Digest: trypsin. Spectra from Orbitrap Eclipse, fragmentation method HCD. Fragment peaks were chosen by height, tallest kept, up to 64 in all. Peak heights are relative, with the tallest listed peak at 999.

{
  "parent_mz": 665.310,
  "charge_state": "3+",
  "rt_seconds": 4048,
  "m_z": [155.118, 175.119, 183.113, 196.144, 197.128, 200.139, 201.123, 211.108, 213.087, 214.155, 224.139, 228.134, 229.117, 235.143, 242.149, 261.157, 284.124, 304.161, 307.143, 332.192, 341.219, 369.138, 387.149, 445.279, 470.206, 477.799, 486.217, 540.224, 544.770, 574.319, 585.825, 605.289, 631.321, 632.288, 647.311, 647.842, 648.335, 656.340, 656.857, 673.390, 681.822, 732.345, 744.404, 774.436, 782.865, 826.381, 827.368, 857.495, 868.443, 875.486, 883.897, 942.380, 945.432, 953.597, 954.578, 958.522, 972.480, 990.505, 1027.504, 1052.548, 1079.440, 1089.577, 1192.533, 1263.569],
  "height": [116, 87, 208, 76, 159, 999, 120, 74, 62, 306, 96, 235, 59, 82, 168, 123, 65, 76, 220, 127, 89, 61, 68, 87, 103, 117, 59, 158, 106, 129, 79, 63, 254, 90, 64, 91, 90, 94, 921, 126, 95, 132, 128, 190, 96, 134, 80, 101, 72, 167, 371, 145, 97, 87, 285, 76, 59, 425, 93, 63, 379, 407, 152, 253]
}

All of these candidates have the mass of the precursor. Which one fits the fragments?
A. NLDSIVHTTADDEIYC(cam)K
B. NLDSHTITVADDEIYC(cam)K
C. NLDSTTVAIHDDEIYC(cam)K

Answer: C (NLDSTTVAIHDDEIYC(cam)K).

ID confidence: 99%
Annotated peaks:
200.14,a2
211.11,b2-NH3
228.13,b2
307.14,y2
470.21,y3
540.22,y8 2+
632.29,b6
681.82,y11 2+
732.35,y12 2+
782.87,y13 2+
826.38,y14 2+
827.37,y6
883.90,y15 2+
942.38,y7
1052.55,b10
1079.44,y8
1192.53,y9
1263.57,y10